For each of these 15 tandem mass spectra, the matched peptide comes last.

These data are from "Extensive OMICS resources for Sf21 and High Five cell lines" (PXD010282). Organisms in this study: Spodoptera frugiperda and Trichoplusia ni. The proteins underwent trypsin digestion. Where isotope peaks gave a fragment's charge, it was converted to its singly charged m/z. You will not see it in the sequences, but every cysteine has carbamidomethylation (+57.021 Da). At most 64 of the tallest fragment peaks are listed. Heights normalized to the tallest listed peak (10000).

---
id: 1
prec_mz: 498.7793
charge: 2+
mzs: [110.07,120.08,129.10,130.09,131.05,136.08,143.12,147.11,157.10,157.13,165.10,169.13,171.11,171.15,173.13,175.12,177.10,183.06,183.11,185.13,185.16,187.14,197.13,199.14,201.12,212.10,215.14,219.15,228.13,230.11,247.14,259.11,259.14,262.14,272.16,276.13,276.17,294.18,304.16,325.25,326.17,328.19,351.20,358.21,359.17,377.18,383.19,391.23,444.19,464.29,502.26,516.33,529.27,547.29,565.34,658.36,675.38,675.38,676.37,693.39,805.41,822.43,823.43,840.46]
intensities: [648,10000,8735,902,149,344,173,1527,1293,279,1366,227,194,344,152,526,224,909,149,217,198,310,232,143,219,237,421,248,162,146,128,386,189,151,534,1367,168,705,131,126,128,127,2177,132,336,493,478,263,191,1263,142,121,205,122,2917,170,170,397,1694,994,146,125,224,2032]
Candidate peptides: {"GVFQTLGFK": "confident"}
Modified residues: none | Monoisotopic mass: 995.5440 Da | Bonds covered: 7 of 8 | Stretches of unproven order: G1-V2
Fragment annotation:
* 120.08 = Imm-F
* 129.10 = a2
* 130.09 = y1-NH3
* 143.12 = internal LG-CO
* 147.11 = y1
* 157.10 = b2
* 171.11 = internal LG
* 187.14 = internal TL-CO
* 197.13 = internal TL-H2O
* 212.10 = internal QT-H2O
* 215.14 = internal TL
* 219.15 = internal VF-CO
* 230.11 = internal QT
* 247.14 = internal VF
* 272.16 = internal TLG
* 276.13 = internal FQ
* 276.17 = a3
* 294.18 = y2
* 304.16 = b3
* 351.20 = y3
* 359.17 = internal FQT-H2O
* 377.18 = internal FQT
* 464.29 = y4
* 565.34 = y5
* 675.38 = y6-H2O
* 676.37 = y6-NH3
* 693.39 = y6
* 823.43 = y7-NH3
* 840.46 = y7

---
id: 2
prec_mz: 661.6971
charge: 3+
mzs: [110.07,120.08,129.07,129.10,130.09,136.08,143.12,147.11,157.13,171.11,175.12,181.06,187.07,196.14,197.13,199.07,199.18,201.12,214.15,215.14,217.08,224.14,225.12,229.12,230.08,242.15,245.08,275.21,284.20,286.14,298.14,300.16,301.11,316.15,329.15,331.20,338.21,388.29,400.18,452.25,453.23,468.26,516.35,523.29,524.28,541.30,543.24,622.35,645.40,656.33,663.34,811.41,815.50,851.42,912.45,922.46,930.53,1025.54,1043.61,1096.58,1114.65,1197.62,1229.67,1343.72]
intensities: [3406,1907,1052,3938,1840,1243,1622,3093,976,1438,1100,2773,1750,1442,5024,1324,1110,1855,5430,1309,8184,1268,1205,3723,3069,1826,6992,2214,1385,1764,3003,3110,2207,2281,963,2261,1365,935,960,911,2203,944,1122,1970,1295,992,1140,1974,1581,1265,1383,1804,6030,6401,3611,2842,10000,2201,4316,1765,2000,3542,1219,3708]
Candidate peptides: {"QLLDAVNDAIDGLEQIKK": "confident"}
Modified residues: none | Monoisotopic mass: 1982.0684 Da | Bonds covered: 13 of 17 | Stretches of unproven order: Q1-L2, L3-A5, G12-L13
Fragment annotation:
* 129.10 = y1-H2O
* 130.09 = y1-NH3
* 143.12 = internal AV-CO
* 147.11 = y1
* 171.11 = internal AV
* 187.07 = internal DA
* 201.12 = internal LD-CO
* 214.15 = a2
* 224.14 = b2-H2O
* 225.12 = b2-NH3
* 229.12 = internal LD
* 230.08 = internal ND
* 242.15 = b2
* 275.21 = y2
* 286.14 = internal DAV
* 300.16 = internal LDA
* 301.11 = internal NDA
* 329.15 = internal VND
* 338.21 = b3-NH3
* 388.29 = y3
* 400.18 = internal DAVN
* 452.25 = b4-H2O
* 453.23 = b4-NH3
* 516.35 = y4
* 523.29 = b5-H2O
* 541.30 = b5
* 622.35 = b6-H2O
* 645.40 = y5
* 815.50 = y7
* 851.42 = b8-H2O
* 922.46 = b9-H2O
* 930.53 = y8
* 1043.61 = y9
* 1114.65 = y10
* 1229.67 = y11
* 1343.72 = y12

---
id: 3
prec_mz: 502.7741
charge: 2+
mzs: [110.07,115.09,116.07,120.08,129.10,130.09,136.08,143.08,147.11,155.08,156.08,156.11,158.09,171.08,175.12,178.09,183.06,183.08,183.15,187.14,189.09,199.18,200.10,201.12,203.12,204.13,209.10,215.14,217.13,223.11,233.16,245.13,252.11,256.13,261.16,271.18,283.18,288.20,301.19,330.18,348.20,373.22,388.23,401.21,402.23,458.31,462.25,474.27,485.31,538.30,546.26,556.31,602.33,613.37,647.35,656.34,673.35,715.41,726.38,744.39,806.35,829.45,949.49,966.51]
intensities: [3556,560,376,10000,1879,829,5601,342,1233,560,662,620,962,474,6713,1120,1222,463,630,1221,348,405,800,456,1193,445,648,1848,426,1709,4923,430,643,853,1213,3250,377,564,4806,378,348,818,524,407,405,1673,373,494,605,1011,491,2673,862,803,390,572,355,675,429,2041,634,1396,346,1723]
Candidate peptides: {"FLSTPGTPGK": "confident"}
Modified residues: none | Monoisotopic mass: 1003.5338 Da | Bonds covered: 6 of 9 | Protein: Transcription elongation factor (LOC118273714, A0A2H1WPL0) | Stretches of unproven order: F1-L2, S3-T4, P5-G6
Fragment annotation:
* 120.08 = Imm-F
* 129.10 = y1-H2O
* 130.09 = y1-NH3
* 147.11 = y1
* 204.13 = y2
* 233.16 = a2
* 256.13 = internal TPG
* 261.16 = b2
* 283.18 = y3-H2O
* 301.19 = y3
* 330.18 = b3-H2O
* 402.23 = y4
* 538.30 = y6-H2O
* 556.31 = y6
* 726.38 = y8-H2O
* 744.39 = y8

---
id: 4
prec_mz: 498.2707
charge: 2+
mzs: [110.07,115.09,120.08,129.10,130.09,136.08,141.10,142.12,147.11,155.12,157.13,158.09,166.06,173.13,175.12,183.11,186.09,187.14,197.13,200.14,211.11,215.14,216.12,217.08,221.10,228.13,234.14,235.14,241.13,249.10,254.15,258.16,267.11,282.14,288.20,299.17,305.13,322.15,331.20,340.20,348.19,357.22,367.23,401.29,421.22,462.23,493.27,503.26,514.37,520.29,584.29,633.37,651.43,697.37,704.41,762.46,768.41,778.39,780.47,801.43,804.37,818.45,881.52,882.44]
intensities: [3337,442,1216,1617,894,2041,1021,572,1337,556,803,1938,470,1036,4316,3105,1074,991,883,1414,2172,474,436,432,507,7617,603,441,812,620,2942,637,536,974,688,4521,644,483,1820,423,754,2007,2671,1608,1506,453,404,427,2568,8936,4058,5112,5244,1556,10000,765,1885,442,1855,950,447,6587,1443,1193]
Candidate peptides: {"INALYVM[+15.9949]R": "confident"}
Modified residues: oxidation on M7 | Monoisotopic mass: 994.5270 Da | Bonds covered: 6 of 7 | Stretches of unproven order: I1-N2
Fragment annotation:
* 136.08 = Imm-Y
* 158.09 = y1-NH3
* 175.12 = y1
* 200.14 = a2
* 211.11 = b2-NH3
* 228.13 = b2
* 258.16 = y2-CH4SO
* 282.14 = b3-NH3
* 299.17 = b3
* 305.13 = y2-NH3
* 322.15 = y2
* 348.19 = internal ALY
* 357.22 = y3-CH4SO
* 421.22 = y3
* 462.23 = internal NALY
* 520.29 = y4-CH4SO
* 584.29 = y4
* 633.37 = y5-CH4SO
* 697.37 = y5
* 704.41 = y6-CH4SO
* 768.41 = y6
* 818.45 = y7-CH4SO

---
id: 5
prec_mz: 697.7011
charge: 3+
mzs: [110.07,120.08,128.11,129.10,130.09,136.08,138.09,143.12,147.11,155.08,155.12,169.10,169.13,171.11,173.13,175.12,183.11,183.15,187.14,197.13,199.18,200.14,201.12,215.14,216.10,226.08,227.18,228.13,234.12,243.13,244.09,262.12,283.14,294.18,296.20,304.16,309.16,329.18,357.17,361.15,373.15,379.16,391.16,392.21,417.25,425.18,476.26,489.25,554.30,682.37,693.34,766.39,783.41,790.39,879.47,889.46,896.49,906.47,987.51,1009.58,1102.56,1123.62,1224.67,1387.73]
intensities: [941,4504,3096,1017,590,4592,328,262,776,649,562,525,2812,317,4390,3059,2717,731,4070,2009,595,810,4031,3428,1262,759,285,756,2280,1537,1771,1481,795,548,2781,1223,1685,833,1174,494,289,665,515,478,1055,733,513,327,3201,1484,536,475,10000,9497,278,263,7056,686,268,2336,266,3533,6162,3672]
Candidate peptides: {"VTLENFYTNLITQHLER": "confident"}
Modified residues: none | Monoisotopic mass: 2090.0797 Da | Bonds covered: 12 of 16 | Stretches of unproven order: V1-T2, L3-F6
Fragment annotation:
* 110.07 = Imm-H
* 120.08 = Imm-F
* 136.08 = Imm-Y
* 173.13 = a2
* 175.12 = y1
* 183.11 = b2-H2O
* 187.14 = internal TL-CO
* 197.13 = internal TL-H2O
* 199.18 = internal LI-CO
* 200.14 = internal NL-CO
* 201.12 = b2
* 215.14 = internal TL
* 216.10 = internal TN
* 226.08 = internal EN-H2O
* 227.18 = internal LI
* 228.13 = internal NL
* 234.12 = internal NF-CO
* 243.13 = internal LE
* 244.09 = internal EN
* 262.12 = internal NF
* 296.20 = b3-H2O
* 304.16 = y2
* 329.18 = internal TNL
* 357.17 = internal LEN
* 361.15 = internal YTN-H2O
* 373.15 = internal ENF-H2O
* 379.16 = internal YTN
* 391.16 = internal ENF
* 392.21 = y6²⁺
* 417.25 = y3
* 425.18 = internal NFY
* 554.30 = y4
* 682.37 = y5
* 766.39 = y6-NH3
* 783.41 = y6
* 879.47 = y7-NH3
* 896.49 = y7
* 987.51 = y16-H2O²⁺
* 1009.58 = y8
* 1123.62 = y9
* 1224.67 = y10
* 1387.73 = y11

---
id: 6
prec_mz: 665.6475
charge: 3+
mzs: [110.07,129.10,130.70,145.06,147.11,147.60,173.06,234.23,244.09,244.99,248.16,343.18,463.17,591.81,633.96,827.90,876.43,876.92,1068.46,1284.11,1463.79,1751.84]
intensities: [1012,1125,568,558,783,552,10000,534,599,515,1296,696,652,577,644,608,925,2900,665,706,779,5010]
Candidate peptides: {"DGAPSARPNSDNQHNSVTK": "fairly confident"}
Modified residues: none | Monoisotopic mass: 1993.9202 Da | Bonds covered: 6 of 18 | Protein: Neural-cadherin isoform X1 (LOC118273138, A0A9R0DSQ8) | Stretches of unproven order: D1-G2, S5-Q13, H14-V17
Fragment annotation:
* 110.07 = Imm-H
* 129.10 = y1-H2O
* 145.06 = a2
* 147.11 = y1
* 173.06 = b2
* 244.09 = b3
* 248.16 = y2
* 343.18 = y6²⁺
* 827.90 = y15²⁺
* 876.43 = y16²⁺
* 1751.84 = y16

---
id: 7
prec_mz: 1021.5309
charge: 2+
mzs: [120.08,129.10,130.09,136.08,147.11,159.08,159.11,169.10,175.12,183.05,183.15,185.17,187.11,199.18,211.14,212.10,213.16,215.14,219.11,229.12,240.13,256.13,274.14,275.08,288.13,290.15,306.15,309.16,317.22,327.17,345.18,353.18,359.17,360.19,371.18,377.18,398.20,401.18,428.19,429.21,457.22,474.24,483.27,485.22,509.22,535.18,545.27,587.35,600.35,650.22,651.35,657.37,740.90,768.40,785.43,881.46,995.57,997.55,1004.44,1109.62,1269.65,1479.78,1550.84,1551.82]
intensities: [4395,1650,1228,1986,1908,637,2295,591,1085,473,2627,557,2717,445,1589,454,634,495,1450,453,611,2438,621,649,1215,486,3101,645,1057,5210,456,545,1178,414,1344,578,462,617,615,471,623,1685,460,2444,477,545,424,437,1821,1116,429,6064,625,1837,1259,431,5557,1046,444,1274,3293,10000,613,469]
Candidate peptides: {"SVSAFAPICNPIQGPWGIK": "confident"}
Modified residues: only the fixed ones | Monoisotopic mass: 2041.0455 Da | Bonds covered: 13 of 18 | Protein: S-formylglutathione hydrolase (SFRICE_026183, A0A2H1WY20) | Stretches of unproven order: S1-V2, P7-I8, P11-I12, P15-W16, G17-I18
Fragment annotation:
* 120.08 = Imm-F
* 129.10 = y1-H2O
* 130.09 = y1-NH3
* 147.11 = y1
* 159.08 = internal SA
* 159.11 = a2
* 169.10 = b2-H2O
* 183.15 = internal PI-CO
* 187.11 = b2
* 211.14 = internal PI
* 212.10 = internal NP
* 219.11 = internal AF
* 256.13 = b3-H2O
* 274.14 = b3
* 275.08 = internal CN
* 288.13 = internal SAF-H2O
* 290.15 = internal AFA
* 306.15 = internal SAF
* 317.22 = y3
* 327.17 = b4-H2O
* 345.18 = b4
* 371.18 = internal PIC
* 474.24 = b5-H2O
* 485.22 = internal PICN
* 545.27 = b6-H2O
* 600.35 = y5
* 657.37 = y6
* 768.40 = y7-NH3
* 785.43 = y7
* 995.57 = y9
* 1109.62 = y10
* 1269.65 = y11
* 1479.78 = y13
* 1550.84 = y14

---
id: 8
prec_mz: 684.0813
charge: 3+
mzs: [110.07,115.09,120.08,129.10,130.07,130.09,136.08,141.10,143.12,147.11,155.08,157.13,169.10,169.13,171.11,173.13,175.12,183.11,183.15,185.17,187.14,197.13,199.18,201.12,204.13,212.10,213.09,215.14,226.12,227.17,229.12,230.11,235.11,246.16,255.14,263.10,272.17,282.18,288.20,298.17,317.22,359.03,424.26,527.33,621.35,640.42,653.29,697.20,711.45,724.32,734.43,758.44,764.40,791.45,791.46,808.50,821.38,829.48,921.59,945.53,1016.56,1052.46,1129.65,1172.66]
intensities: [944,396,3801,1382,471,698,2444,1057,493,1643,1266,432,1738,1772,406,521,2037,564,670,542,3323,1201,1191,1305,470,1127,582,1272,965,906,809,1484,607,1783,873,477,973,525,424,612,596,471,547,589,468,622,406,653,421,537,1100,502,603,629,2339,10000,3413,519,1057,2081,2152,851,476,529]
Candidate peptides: {"QRPAPALGPGALLPALAALPR": "confident"}
Modified residues: none | Monoisotopic mass: 2049.2211 Da | Bonds covered: 12 of 20 | Protein: LOW QUALITY PROTEIN: nuclear pore complex protein Nup133 (LOC118275776, A0A9R0DQW6) | Stretches of unproven order: Q1-A6, P9-G10, A17-L19
Fragment annotation:
* 175.12 = y1
* 212.10 = internal GPG
* 226.12 = internal PGA
* 255.14 = y2-NH3
* 272.17 = y2
* 282.18 = internal PAL
* 424.26 = internal PALAA
* 527.33 = y5
* 621.35 = b6
* 640.42 = y6
* 711.45 = y7
* 734.43 = b7
* 791.45 = b8
* 808.50 = y8
* 921.59 = y9
* 945.53 = b10
* 1016.56 = b11
* 1129.65 = b12

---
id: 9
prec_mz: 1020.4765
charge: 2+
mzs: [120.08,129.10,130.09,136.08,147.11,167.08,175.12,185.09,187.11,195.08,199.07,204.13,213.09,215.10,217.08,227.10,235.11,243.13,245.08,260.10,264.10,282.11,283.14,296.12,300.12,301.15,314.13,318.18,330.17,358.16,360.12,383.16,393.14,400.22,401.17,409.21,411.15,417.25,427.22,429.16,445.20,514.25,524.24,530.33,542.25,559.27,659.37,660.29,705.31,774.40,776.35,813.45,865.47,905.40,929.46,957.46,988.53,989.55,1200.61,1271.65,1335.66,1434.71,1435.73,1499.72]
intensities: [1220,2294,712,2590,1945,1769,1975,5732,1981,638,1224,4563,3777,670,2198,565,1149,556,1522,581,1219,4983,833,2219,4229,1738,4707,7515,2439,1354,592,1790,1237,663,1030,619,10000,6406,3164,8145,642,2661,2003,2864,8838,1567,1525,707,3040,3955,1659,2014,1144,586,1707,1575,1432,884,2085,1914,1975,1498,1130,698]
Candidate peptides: {"DPSELYAEM[+15.9949]TIDEIVNGK": "confident"}
Modified residues: oxidation on M9 | Monoisotopic mass: 2038.9405 Da | Bonds covered: 15 of 17 | Stretches of unproven order: D1-P2, T10-I11
Fragment annotation:
* 129.10 = y1-H2O
* 130.09 = y1-NH3
* 136.08 = Imm-Y
* 147.11 = y1
* 185.09 = a2
* 187.11 = y2-NH3
* 195.08 = b2-H2O
* 199.07 = internal SE-H2O
* 204.13 = y2
* 213.09 = b2
* 217.08 = internal SE
* 235.11 = internal YA
* 243.13 = internal EL
* 245.08 = internal DE
* 282.11 = b3-H2O
* 296.12 = internal PSE-H2O
* 300.12 = b3
* 301.15 = y3-NH3
* 314.13 = internal PSE
* 318.18 = y3
* 330.17 = internal SEL
* 358.16 = internal IDE
* 400.22 = y4-NH3
* 401.17 = a4
* 411.15 = b4-H2O
* 417.25 = y4
* 427.22 = internal PSEL
* 429.16 = b4
* 514.25 = a5
* 524.24 = b5-H2O
* 530.33 = y5
* 542.25 = b5
* 659.37 = y6
* 705.31 = b6
* 774.40 = y7
* 776.35 = b7
* 905.40 = b8
* 988.53 = y9
* 1200.61 = y11-CH4SO
* 1271.65 = y12-CH4SO
* 1335.66 = y12
* 1434.71 = y13-CH4SO

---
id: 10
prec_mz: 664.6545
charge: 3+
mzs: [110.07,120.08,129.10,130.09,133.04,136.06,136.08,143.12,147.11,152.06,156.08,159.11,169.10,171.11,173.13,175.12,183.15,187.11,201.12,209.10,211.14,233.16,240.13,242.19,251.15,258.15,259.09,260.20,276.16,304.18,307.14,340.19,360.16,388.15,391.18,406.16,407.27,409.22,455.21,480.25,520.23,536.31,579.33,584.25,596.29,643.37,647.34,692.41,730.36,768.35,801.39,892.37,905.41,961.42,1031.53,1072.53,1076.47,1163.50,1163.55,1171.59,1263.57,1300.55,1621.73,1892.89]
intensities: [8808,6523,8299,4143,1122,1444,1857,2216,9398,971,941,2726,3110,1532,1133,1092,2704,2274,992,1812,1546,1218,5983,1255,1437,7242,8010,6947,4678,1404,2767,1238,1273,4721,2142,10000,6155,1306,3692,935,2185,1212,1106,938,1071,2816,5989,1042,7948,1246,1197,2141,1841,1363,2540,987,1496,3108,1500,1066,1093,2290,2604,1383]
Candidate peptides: {"VSALHALHSDCAPIEDEK": "confident"}
Modified residues: only the fixed ones | Monoisotopic mass: 1990.9418 Da | Bonds covered: 14 of 17 | Stretches of unproven order: H5-A6, S9-D10, P13-I14
Fragment annotation:
* 110.07 = Imm-H
* 129.10 = y1-H2O
* 130.09 = y1-NH3
* 133.04 = Imm-C(cam)
* 147.11 = y1
* 159.11 = a2
* 169.10 = b2-H2O
* 183.15 = internal PI-CO
* 187.11 = b2
* 209.10 = internal HA
* 211.14 = internal PI
* 240.13 = b3-H2O
* 251.15 = internal LH
* 258.15 = b3
* 276.16 = y2
* 340.19 = internal PIE
* 391.18 = y3
* 409.22 = internal SALH
* 455.21 = internal PIED
* 520.23 = y4
* 579.33 = b6
* 584.25 = internal PIEDE
* 596.29 = b11²⁺
* 692.41 = b7
* 730.36 = y6
* 801.39 = y7
* 961.42 = y8
* 1031.53 = b10
* 1163.50 = y10
* 1300.55 = y11
* 1621.73 = y14
* 1892.89 = y17

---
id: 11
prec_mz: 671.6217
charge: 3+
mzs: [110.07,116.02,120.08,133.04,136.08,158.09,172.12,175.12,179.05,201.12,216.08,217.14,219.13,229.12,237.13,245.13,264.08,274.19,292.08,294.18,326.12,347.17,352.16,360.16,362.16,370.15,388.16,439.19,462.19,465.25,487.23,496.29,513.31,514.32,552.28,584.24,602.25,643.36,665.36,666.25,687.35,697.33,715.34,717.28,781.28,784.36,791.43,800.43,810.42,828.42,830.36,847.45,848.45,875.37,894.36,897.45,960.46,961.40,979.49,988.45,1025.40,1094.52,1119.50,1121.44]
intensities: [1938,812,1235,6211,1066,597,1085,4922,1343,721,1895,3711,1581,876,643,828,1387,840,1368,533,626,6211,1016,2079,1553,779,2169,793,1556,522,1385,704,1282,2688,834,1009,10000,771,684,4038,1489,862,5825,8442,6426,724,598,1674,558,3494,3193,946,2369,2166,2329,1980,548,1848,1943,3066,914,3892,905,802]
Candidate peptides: {"YSHVDLICMIDGM[+15.9949]DGDR": "confident"}
Modified residues: oxidation on M13 | Monoisotopic mass: 2011.8438 Da | Bonds covered: 12 of 16 | Stretches of unproven order: Y1-H3, G12-M13, G15-D16
Fragment annotation:
* 110.07 = Imm-H
* 133.04 = Imm-C(cam)
* 136.08 = Imm-Y
* 158.09 = y1-NH3
* 175.12 = y1
* 201.12 = internal DL-CO
* 217.14 = internal MI-CO
* 229.12 = internal DL
* 237.13 = internal HV
* 245.13 = internal MI
* 264.08 = internal CM-CO
* 292.08 = internal CM
* 347.17 = y3
* 352.16 = internal HVD
* 360.16 = internal MID
* 370.15 = b3-H2O
* 388.16 = b3
* 439.19 = internal SHVD
* 462.19 = y4
* 465.25 = internal HVDL
* 487.23 = b4
* 584.24 = b5-H2O
* 602.25 = b5
* 666.25 = y6
* 687.35 = a6
* 697.33 = b6-H2O
* 715.34 = b6
* 717.28 = y7-CH4SO
* 781.28 = y7
* 800.43 = a7
* 810.42 = b7-H2O
* 828.42 = b7
* 830.36 = y8-CH4SO
* 894.36 = y8
* 960.46 = a8
* 961.40 = y9-CH4SO
* 988.45 = b8
* 1025.40 = y9
* 1119.50 = b9
* 1121.44 = y10-CH4SO

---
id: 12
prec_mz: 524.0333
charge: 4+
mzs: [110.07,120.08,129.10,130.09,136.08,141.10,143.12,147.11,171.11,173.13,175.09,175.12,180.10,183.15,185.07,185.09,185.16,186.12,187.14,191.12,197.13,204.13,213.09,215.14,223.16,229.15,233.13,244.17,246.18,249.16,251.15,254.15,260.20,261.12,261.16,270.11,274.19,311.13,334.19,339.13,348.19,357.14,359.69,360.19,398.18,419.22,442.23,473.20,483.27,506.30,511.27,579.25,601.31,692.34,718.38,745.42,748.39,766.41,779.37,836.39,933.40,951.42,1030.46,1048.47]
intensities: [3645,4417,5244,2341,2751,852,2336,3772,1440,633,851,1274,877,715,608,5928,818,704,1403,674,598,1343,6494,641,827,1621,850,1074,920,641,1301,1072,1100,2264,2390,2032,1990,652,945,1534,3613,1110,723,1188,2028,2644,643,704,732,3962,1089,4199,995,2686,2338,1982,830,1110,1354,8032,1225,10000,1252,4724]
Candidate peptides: {"IM[+15.9949]HIPLKDPTNVPDPYVK": "fairly confident"}
Modified residues: oxidation on M2 | Monoisotopic mass: 2092.1027 Da | Bonds covered: 7 of 17 | Protein: Extended synaptotagmin-1 isoform X1 (LOC118262409, A0A9R0EFH1) | Stretches of unproven order: I1-M2, P5-V12, P13-D14, P15-Y16
Fragment annotation:
* 110.07 = Imm-H
* 129.10 = y1-H2O
* 130.09 = y1-NH3
* 136.08 = Imm-Y
* 147.11 = y1
* 197.13 = b2-CH4SO
* 229.15 = y2-NH3
* 233.13 = a2
* 246.18 = y2
* 261.12 = b2
* 334.19 = b3-CH4SO
* 359.69 = y6²⁺
* 360.19 = internal PYV
* 398.18 = b3
* 442.23 = internal KDPT
* 473.20 = internal PDPY
* 483.27 = a4
* 506.30 = y4
* 511.27 = b4
* 718.38 = y6

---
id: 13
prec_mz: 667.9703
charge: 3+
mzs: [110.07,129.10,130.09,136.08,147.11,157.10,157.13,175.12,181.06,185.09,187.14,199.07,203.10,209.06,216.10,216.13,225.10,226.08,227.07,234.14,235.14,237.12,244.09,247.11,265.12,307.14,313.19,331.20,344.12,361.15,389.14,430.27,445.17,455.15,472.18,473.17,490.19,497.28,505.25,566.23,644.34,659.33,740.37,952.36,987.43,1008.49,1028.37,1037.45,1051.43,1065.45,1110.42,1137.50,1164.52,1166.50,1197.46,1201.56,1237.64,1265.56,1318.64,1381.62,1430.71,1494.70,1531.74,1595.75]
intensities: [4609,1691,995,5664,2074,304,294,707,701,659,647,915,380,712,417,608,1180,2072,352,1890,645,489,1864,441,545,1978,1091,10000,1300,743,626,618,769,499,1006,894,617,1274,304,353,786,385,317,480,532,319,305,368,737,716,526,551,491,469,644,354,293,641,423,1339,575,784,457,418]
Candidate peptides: {"ENYTLSEEHM[+15.9949]ANHVPSK": "confident"}
Modified residues: oxidation on M10 | Monoisotopic mass: 2000.8898 Da | Bonds covered: 8 of 16 | Stretches of unproven order: E1-N2, S6-H13
Fragment annotation:
* 110.07 = Imm-H
* 129.10 = y1-H2O
* 130.09 = y1-NH3
* 136.08 = Imm-Y
* 147.11 = y1
* 157.10 = y3-H2O²⁺
* 185.09 = internal PS
* 216.10 = a2
* 216.13 = y2-H2O
* 226.08 = b2-H2O
* 227.07 = b2-NH3
* 234.14 = y2
* 237.12 = internal YT-CO
* 244.09 = b2
* 247.11 = internal YT-H2O
* 265.12 = internal YT
* 313.19 = y3-H2O
* 331.20 = y3
* 389.14 = b3-H2O
* 430.27 = y4
* 490.19 = b4-H2O
* 1381.62 = y12
* 1430.71 = y13-CH4SO
* 1494.70 = y13
* 1531.74 = y14-CH4SO
* 1595.75 = y14

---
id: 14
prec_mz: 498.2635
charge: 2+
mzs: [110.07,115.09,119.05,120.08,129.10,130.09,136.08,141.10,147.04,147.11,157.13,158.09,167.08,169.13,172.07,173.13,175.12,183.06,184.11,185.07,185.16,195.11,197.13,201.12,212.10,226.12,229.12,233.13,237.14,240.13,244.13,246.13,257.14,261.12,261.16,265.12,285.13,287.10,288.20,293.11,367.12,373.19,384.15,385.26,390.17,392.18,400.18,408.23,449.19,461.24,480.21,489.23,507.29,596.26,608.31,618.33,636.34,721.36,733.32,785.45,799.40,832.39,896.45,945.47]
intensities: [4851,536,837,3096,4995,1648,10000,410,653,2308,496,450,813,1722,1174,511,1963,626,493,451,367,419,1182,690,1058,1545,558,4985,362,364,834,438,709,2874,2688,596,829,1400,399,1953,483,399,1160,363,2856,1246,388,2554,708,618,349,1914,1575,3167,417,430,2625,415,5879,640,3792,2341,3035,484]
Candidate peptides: {"VPYEVFNK": "confident"}
Modified residues: none | Monoisotopic mass: 994.5124 Da | Bonds covered: 7 of 7 | Stretches of unproven order: none
Fragment annotation:
* 120.08 = Imm-F
* 129.10 = y1-H2O
* 130.09 = y1-NH3
* 136.08 = Imm-Y
* 147.11 = y1
* 169.13 = a2
* 197.13 = b2
* 201.12 = internal EV-CO
* 229.12 = internal EV
* 233.13 = internal PY-CO
* 244.13 = y2-NH3
* 261.12 = internal PY
* 261.16 = y2
* 265.12 = internal YE-CO
* 293.11 = internal YE
* 390.17 = internal PYE
* 392.18 = internal YEV
* 408.23 = y3
* 461.24 = a4
* 489.23 = b4
* 507.29 = y4
* 618.33 = y5-H2O
* 636.34 = y5
* 799.40 = y6
* 832.39 = b7-NH3
* 896.45 = y7

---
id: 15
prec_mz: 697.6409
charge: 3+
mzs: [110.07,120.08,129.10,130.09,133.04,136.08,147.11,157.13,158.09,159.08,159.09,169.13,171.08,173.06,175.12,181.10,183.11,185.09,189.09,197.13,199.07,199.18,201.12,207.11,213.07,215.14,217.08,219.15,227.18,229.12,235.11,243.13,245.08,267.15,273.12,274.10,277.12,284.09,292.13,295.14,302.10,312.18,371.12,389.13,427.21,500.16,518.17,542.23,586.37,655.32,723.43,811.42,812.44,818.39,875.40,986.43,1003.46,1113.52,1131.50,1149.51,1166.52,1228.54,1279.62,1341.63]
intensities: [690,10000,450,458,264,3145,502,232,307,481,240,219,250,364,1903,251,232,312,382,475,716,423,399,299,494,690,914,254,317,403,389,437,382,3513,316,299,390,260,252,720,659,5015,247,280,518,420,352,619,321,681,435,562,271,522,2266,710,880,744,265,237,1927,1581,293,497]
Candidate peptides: {"FFSEGDEIYQGYIDDHR": "confident"}
Modified residues: none | Monoisotopic mass: 2089.9017 Da | Bonds covered: 11 of 16 | Stretches of unproven order: S3-E7
Fragment annotation:
* 110.07 = Imm-H
* 120.08 = Imm-F
* 136.08 = Imm-Y
* 158.09 = y1-NH3
* 173.06 = internal GD
* 175.12 = y1
* 189.09 = internal SE-CO
* 199.07 = internal SE-H2O
* 201.12 = internal ID-CO
* 207.11 = internal FS-CO
* 215.14 = internal EI-CO
* 217.08 = internal SE
* 229.12 = internal ID
* 235.11 = internal FS
* 243.13 = internal EI
* 245.08 = internal DE
* 267.15 = a2
* 284.09 = internal EGD-H2O
* 292.13 = internal YQ
* 295.14 = b2
* 302.10 = internal EGD
* 312.18 = y2
* 389.13 = internal SEGD
* 427.21 = y3
* 542.23 = y4
* 655.32 = y5
* 818.39 = y6
* 875.40 = y7
* 986.43 = y8-NH3
* 1003.46 = y8
* 1166.52 = y9
* 1279.62 = y10